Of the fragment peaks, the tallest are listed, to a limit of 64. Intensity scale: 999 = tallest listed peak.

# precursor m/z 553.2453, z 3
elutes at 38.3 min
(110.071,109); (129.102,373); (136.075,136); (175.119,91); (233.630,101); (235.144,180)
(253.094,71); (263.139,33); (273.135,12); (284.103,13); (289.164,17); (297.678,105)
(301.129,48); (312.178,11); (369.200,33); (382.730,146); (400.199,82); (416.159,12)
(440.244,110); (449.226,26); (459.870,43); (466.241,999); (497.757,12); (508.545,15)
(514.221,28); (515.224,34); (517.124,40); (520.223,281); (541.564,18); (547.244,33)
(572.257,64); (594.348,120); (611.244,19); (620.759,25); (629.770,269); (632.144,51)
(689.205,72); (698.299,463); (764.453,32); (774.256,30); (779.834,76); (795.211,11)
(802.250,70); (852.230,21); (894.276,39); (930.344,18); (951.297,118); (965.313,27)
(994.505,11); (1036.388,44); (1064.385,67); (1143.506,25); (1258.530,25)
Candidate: VYHDC[Methylthio]DDGIKPGHR
Reliability: 99%
Mods: methylthio (MMTS) blocking on C5
Cleavages seen: 13 of 13
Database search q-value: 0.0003
Taxon: Heligmosomoides polygyrus
Residues the ladder does not order: none
Annotated peaks: 175.119 is y1 +R; 312.178 is y2 +H; 369.200 is y3 +G; 233.630 is y4²⁺ +P; 594.348 is y5 +K; 297.678 is y5²⁺; 764.453 is y7 +GI; 382.730 is y7²⁺; 440.244 is y8²⁺ +D; 994.505 is y9 +D; 497.757 is y9²⁺; 1143.506 is y10 +C[Methylthio]; 572.257 is y10²⁺; 1258.530 is y11 +D; 629.770 is y11²⁺; 698.299 is y12²⁺ +H; 779.834 is y13²⁺ +Y; 520.223 is y13³⁺; 263.139 is b2 +VY; 400.199 is b3 +H; 515.224 is b4 +D; 894.276 is b7 +C[Methylthio]DD; 951.297 is b8 +G; 1064.385 is b9 +I; 449.226 is y4-NH3; 289.164 is y5-NH3²⁺; 620.759 is y11-H2O²⁺; 235.144 is a2; 1036.388 is a9; 547.244 is prec-H2O³⁺; 253.094 is int HD; 273.135 is int YH-CO; 301.129 is int YH; 416.159 is int YHD; 110.071 is imm. H; 136.075 is imm. Y

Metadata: Origin (species): Heligmosomoides polygyrus bakeri. Conditions of this sample: material: excretory-secretory products; time: L4 stage (6 days post infection). Proteins were proteolysed with trypsin. The experiment used LTQ Orbitrap Elite as its mass spectrometer.